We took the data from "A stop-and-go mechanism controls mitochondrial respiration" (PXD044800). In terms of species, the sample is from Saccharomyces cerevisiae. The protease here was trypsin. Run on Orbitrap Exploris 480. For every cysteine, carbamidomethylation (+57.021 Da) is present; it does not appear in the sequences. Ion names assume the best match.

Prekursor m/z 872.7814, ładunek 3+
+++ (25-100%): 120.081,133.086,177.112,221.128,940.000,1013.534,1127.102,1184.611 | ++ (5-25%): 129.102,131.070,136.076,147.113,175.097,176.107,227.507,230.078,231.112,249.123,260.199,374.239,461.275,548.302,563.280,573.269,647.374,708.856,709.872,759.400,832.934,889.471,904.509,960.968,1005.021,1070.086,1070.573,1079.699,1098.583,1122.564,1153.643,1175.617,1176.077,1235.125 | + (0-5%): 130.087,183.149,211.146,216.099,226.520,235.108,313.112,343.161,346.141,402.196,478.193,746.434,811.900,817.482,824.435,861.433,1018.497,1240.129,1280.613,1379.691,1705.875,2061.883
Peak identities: 120.081 [imm(F)], 129.102 [y1-H2O+], 130.087 [y1-NH3+], 147.113 [y1+], 221.128 [a2+], 230.078 [internal-DGG], 231.112 [b2-H2O+], 249.123 [b2+], 260.199 [y2+], 343.161 [internal-DGGL], 346.141 [b3-H2O+], 374.239 [y3+], 402.196 [internal-SSNI], 461.275 [y4+], 478.193 [b5+], 548.302 [y5+], 573.269 [b6-H2O+], 647.374 [y6+], 709.872 [y13++], 746.434 [y7+], 759.400 [y14++], 817.482 [y8+], 824.435 [y15-NH3++], 832.934 [y15++], 889.471 [y16++], 904.509 [y9+], 940.000 [y17++], 1005.021 [y18-NH3++], 1013.534 [y18++], 1070.086 [y19++], 1098.583 [y20++], 1127.102 [y21++], 1175.617 [y22-H2O++], 1176.077 [y22-NH3++], 1184.611 [y22++], 1235.125 [y23++]
Call: FTDGGLFTLFVRDQDSAVVSSNIK
Confidence in the match: confident
Other contenders: none
Chemical formula: C117H182N30O38 | Theoretical neutral mass: 2615.3231 Da | Precursor mass error: -0.3 ppm | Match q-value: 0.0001 | Organism: Saccharomyces cerevisiae | Measured neutral mass: 2615.322 Da | Order taken from the database: R12-D15